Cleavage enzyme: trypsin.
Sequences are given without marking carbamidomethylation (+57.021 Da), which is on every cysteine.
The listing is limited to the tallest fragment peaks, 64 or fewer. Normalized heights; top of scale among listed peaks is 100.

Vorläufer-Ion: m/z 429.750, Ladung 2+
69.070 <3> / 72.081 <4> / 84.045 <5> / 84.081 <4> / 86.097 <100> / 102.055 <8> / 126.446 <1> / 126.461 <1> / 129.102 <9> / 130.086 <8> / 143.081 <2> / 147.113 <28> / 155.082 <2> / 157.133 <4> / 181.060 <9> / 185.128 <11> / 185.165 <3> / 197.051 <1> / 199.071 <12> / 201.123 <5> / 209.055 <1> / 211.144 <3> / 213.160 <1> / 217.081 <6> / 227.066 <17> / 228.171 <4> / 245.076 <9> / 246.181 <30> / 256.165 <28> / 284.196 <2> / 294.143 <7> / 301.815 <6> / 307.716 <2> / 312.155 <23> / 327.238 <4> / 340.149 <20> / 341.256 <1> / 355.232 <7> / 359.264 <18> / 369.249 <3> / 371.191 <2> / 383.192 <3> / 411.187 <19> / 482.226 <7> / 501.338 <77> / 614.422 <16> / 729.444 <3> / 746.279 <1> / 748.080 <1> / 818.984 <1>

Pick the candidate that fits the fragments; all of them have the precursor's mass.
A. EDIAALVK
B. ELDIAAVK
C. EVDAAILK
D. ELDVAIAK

A
Matched b and y ions: 8 for A, 4 for B, 2 for C and 3 for D.

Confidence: 99%
What each peak is: 86.097 is L/I immonium, 501.338 is y5, 246.181 is y2, 256.165 is int(IAA), 147.113 is y1, 340.149 is b3-H2O, 411.187 is b4-H2O, 359.264 is y3, 227.066 is b2-H2O, 614.422 is y6, 185.128 is int(IA), 129.102 is y1-H2O, 245.076 is b2, 102.055 is a1, 130.086 is y1-NH3, 482.226 is b5-H2O, 355.232 is int(AALV), 217.081 is a2, 84.045 is E-H2O immonium, 228.171 is y2-H2O, 84.081 is K-NH3 immonium, 157.133 is int(IA-CO), 72.081 is V immonium, 185.165 is int(LV-CO), 729.444 is y7, 369.249 is int(IAAL), 284.196 is int(ALV), 143.081 is int(AA), 307.716 is y6²⁺, 371.191 is int(DIAA), 213.160 is int(LV), 341.256 is y3-H2O